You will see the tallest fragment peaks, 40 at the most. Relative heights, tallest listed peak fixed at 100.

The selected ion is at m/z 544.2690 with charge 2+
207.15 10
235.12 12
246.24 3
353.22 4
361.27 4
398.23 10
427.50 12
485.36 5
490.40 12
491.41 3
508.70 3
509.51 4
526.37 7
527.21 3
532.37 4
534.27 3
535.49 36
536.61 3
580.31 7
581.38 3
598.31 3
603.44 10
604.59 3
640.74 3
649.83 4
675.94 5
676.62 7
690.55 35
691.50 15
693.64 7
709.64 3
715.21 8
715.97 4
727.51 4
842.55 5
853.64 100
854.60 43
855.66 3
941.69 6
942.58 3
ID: AYYSIEDVK - 0.99
Modified residues: none
Chemical formula: C50H74N10O17
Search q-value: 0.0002
From protein: MPN domain-containing protein (SELMODRAFT_174670, D8RVI1)
Protein's organism: Selaginella moellendorffii
Precursor neutral mass: 1086.523 Da
Fragment annotation: 853.64 is y7; 854.60 is y7+i; 535.49 is p-H2O^2; 690.55 is y6; 691.50 is y6+i; 235.12 is b2; 490.40 is y4; 427.50 is y7^2; 398.23 is b3; 603.44 is y5; 207.15 is a2; 580.31 is b5-H2O; 941.69 is b8; 485.36 is b4; 842.55 is b7; 361.27 is y3; 727.51 is b6; 491.41 is y4+i; 598.31 is b5; 604.59 is y5+i; 581.38 is b5-H2O+i; 942.58 is b8+i; 246.24 is y2

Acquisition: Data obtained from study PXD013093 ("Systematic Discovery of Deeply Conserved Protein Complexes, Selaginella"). The sample is from Selaginella moellendorffii. Sample conditions: run type: fraction series; material: green tissue; extract: native protein extract, size exclusion chromatography; fraction: SEC fraction 05. The protein sample was treated with trypsin for digestion. The data come from Orbitrap Fusion Lumos. Low-resolution MS/MS; allow 0.5 m/z on fragment masses.